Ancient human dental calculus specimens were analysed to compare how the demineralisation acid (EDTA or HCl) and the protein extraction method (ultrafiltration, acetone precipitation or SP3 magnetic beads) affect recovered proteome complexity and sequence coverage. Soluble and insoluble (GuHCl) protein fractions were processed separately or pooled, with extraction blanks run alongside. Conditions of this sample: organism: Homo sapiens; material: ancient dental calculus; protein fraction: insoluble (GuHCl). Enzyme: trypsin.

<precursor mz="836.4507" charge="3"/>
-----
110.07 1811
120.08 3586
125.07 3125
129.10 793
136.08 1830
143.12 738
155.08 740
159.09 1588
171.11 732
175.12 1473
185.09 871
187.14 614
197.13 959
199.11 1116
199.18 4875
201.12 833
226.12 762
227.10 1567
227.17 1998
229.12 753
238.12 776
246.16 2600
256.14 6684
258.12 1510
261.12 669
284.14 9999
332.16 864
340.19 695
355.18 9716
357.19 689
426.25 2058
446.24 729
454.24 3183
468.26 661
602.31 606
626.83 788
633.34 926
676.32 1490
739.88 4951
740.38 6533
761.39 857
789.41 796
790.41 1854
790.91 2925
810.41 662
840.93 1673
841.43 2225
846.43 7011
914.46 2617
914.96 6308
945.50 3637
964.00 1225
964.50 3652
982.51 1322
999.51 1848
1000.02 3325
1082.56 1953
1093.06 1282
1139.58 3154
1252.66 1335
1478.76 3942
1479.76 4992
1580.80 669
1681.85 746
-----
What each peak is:
y_1 175.12
y_2 246.16
y_4 446.24
y_6 676.32
y_7 789.41
y_8 846.43
y_9 945.50
y_10 1082.56
y_11 1139.58
y_12 1252.66
y_12++ 626.83
y_14 1478.76
y_14++ 739.88
y_15++ 790.41
y_16++ 840.93
y_17++ 914.46
y_18++ 964.00
y_19++ 999.51
b_2 227.17
y_3-H2O 357.19
a_2 199.18
internal-PEL 340.19
internal-PWA 355.18
internal-PWAV 454.24
internal-IPWA 468.26
internal-PELGHV 633.34
imm(H) 110.07
imm(F) 120.08
imm(W) 159.09
y_14++ M+1 740.38
y_15++ M+1 790.91
y_16++ M+1 841.43
y_19++ M+1 1000.02
y_14 M+1 1479.76
Peptide: LIPWAVFTTPELGHVGLSE(+14.02)AEAR
ID confidence: medium
Runners-up: LIPWAVFTTPELGHVGLSEAE(+14.02)AR (very low)
The fragments leave the site open.
Neutral mass: 2506.330 Da